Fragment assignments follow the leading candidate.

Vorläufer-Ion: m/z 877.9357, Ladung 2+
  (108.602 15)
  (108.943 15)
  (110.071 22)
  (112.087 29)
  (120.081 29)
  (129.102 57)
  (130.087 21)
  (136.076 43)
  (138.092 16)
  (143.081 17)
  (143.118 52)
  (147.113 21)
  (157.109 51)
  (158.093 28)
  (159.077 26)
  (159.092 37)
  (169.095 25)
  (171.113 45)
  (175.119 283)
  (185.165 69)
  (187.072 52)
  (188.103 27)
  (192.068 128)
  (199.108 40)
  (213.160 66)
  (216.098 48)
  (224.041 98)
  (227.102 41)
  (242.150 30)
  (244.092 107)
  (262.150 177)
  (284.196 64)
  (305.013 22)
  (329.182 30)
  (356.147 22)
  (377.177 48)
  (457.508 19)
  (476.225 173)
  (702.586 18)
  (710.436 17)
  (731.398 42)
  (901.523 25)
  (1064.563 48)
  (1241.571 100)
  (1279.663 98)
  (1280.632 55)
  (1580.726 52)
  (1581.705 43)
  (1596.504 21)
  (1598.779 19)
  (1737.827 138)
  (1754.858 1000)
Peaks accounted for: 112.09 is imm R-NH3 | 120.08 is imm F | 136.08 is imm Y | 157.11 is y(1)-H2O | 158.09 is y(1)-NH3 | 159.09 is imm W | 175.12 is y(1) | 242.15 is internal ALG | 476.23 is y(3) | 710.44 is b(6) | 1279.66 is b(11) | 1580.73 is b(13) | 1581.71 is y(13)-NH3 | 1598.78 is y(13) | 1754.86 is prec
Assignment: RQIQALGFSYDWDR
Estimated confidence: 0.90
Mods: none
Precursor error: +1.8 ppm
Intensity explained: 51%
Bonds covered: 4 of 13

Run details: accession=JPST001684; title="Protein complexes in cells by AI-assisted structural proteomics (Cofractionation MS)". Species sampled: Bacillus subtilis subsp. subtilis str. 168. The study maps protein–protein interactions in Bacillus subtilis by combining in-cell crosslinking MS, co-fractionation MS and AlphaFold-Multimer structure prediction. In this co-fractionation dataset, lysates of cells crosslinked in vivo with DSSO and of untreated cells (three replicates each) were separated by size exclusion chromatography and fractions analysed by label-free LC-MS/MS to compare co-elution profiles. Experimental condition: strain: 168. Enzymatic digestion was performed using trypsin. Analysis was carried out on Q Exactive.